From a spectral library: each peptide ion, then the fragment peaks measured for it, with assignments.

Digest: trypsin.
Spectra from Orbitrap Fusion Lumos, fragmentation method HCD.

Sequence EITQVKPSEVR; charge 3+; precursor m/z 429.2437
129.066 <3%>
129.103 <18%>
136.076 <3%>
147.113 <4%>
149.047 <7%>
167.057 <10%>
171.150 <5%>
173.093 <3%>
173.129 <3%>
175.121 <6%> y1
197.130 <13%>
199.182 <6%>
201.125 <5%>
215.141 <9%> a2
225.045 <3%>
228.173 <2%>
230.115 <10%>
274.190 <9%> y2
322.512 <3%>
336.194 <3%>
341.020 <12%>
343.000 <3%>
358.212 <3%> y6++
359.031 <100%>
462.770 <4%> y8-H2O++
463.262 <7%> y8-NH3++
470.335 <3%>
490.268 <4%> y4
499.303 <3%>
515.303 <4%>
522.299 <3%> y9++
586.347 <4%>
587.320 <34%> y5
616.395 <3%>
631.368 <4%>
659.337 <11%>
685.419 <5%>
715.417 <8%> y6
744.443 <3%>
814.484 <7%> y7
ID confidence: 99%

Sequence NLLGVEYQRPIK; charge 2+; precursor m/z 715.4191
129.103 <5%> y1-H2O
147.114 <5%> y1
175.121 <6%>
183.114 <8%>
200.141 <55%> a2
201.125 <5%>
215.141 <12%>
228.136 <37%> b2
232.113 <7%>
243.135 <8%>
282.185 <5%>
323.212 <5%> b3-H2O
341.221 <18%> b3
358.164 <15%>
398.243 <8%> b4
513.355 <5%> y4
545.311 <8%> y9++
601.854 <18%> y10++
641.417 <7%> y5
663.392 <6%>
700.417 <9%>
701.421 <11%>
733.375 <5%>
804.481 <23%> y6
829.462 <10%>
830.463 <15%>
915.509 <5%> y7-H2O
933.524 <42%> y7
943.507 <6%>
958.507 <8%>
959.506 <18%>
961.516 <10%>
1032.593 <15%> y8
1072.586 <14%> y9-NH3
1089.614 <100%> y9
1170.523 <6%>
1186.627 <5%>
1187.619 <19%>
1202.702 <42%> y10
1316.677 <5%>
ID confidence: 99%

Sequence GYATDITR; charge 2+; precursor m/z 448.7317
120.081 <4%>
129.103 <8%>
136.077 <51%> imm. Y
145.098 <3%> int. AT-CO
147.114 <3%>
158.093 <4%> y1-NH3
173.093 <3%> int. AT
173.130 <9%>
175.120 <16%> y1
178.317 <2%>
193.099 <100%> a2
201.125 <3%>
207.114 <3%>
215.142 <2%> int. IT
221.094 <29%> b2
259.141 <7%> y2-NH3
267.112 <3%>
270.110 <3%> int. ATD-H2O
276.168 <5%> y2
288.120 <4%> int. ATD
292.131 <6%> b3
306.160 <3%>
329.683 <4%> y6-H2O++
330.169 <4%> int. TDI
361.029 <2%>
362.186 <3%>
373.210 <3%>
380.194 <3%>
389.254 <35%> y3
439.727 <3%> prec-H2O++
504.283 <25%> y4
561.307 <3%>
597.295 <3%>
605.332 <50%> y5
615.313 <5%>
632.345 <3%>
658.355 <16%> y6-H2O
676.369 <87%> y6
695.298 <4%>
696.293 <11%>
ID confidence: 99%

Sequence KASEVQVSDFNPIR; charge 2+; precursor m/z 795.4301
100.609 <24%>
102.055 <19%> imm. E
109.146 <18%>
120.082 <56%> imm. F
129.103 <100%>
130.087 <29%>
133.043 <22%>
136.076 <92%>
143.119 <34%>
147.114 <47%>
151.783 <21%>
171.114 <39%>
175.119 <46%> y1
198.525 <22%>
227.104 <41%>
232.142 <58%>
238.278 <28%>
244.169 <40%>
258.148 <34%>
260.198 <33%>
261.714 <25%>
298.142 <26%>
326.172 <34%>
470.262 <84%>
606.302 <43%>
609.786 <33%>
646.373 <59%> y5
655.222 <32%>
753.365 <57%>
786.414 <43%> prec-H2O++
848.438 <73%> y7
862.321 <29%>
947.509 <66%> y8
1075.559 <98%> y9
1174.626 <51%> y10
1390.706 <57%> y12
1461.750 <66%> y13
ID confidence: 90%